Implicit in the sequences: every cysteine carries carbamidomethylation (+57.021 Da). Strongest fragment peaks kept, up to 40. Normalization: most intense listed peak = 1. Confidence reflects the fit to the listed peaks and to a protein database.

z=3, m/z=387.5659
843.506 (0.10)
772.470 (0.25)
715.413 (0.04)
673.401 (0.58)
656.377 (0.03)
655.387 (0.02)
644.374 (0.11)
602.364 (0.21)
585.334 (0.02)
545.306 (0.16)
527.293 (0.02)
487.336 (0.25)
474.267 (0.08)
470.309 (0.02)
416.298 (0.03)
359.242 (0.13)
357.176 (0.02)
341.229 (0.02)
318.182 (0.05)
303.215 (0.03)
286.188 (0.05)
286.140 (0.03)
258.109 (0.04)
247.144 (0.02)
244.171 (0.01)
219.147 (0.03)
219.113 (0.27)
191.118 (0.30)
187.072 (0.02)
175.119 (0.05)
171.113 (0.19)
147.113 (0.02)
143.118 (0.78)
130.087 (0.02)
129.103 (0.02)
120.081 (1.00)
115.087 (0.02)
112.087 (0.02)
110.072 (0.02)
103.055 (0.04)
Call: AVFAVADAIRK - secure, 99%
PTMs: none
Molecular formula: C53H89N15O14
Theoretical neutral mass: 1159.6713 Da
Share of listed intensity explained: 87%
Precursor neutral mass: 1159.676 Da
Stretches of unproven order: A1-V2
Ions assigned: Imm-F 120.081 | a2 143.118 | y6 673.401 | internal FA-CO 191.118 | internal FA 219.113 | y7 772.470 | y4 487.336 | y5 602.364 | b2 171.113 | y8 843.506 | y2-NH3 286.188 | b3 318.182 | internal ADA 258.109 | y6-NH3 656.377 | y3 416.298 | y2 303.215 | internal VAD 286.140 | y5-NH3 585.334 | internal AD 187.072 | y1-H2O 129.103 | internal AVAD 357.176 | y4-NH3 470.309 | y1-NH3 130.087 | y6-H2O 655.387 | internal VF 247.144 | internal AIR 341.229 | y1 147.113 | Imm-R-NH3 112.087 | y4^2 244.171

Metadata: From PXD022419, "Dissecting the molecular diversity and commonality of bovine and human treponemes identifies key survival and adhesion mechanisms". Recorded for this sample: material: cell pellet. Peptides were produced with trypsin as the protease. The peptides were measured on Q Exactive.